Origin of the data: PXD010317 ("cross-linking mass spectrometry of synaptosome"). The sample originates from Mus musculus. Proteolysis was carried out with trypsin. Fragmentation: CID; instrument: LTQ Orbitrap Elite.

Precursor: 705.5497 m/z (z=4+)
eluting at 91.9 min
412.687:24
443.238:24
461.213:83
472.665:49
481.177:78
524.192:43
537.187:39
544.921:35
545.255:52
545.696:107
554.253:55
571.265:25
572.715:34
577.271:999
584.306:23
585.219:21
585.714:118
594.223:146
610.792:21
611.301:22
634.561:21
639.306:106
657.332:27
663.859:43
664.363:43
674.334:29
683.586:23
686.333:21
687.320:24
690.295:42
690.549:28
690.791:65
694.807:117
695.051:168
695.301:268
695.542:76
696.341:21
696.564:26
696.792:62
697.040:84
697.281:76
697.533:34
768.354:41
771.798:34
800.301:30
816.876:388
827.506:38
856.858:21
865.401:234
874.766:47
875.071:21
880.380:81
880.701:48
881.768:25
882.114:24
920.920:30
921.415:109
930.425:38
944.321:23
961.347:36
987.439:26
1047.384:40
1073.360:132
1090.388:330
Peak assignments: 443.24 is y5, 412.69 is y8++, 921.42 is y9, 461.21 is y9++, 554.25 is y10++, 610.79 is y11++, 639.31 is y12++, 768.35 is y14++, 816.88 is y15++, 544.92 is y15+++, 865.40 is y16++, 577.27 is y16+++, 987.44 is y18++, 880.38 is y23+++, 961.35 is b7, 481.18 is b7++, 1090.39 is b8, 545.70 is b8++, 594.22 is b9++, 771.80 is b12++, 800.30 is b13++, 856.86 is b14++, 545.26 is y10-H2O++, 920.92 is y17-H2O++, 585.22 is b9-H2O++
Leading candidate: [Carbamyl]-HSYHDYDEPPEEGLWPHDEGGPGR
Estimated confidence: 0.50
Other possibilities: something unlisted [0.50]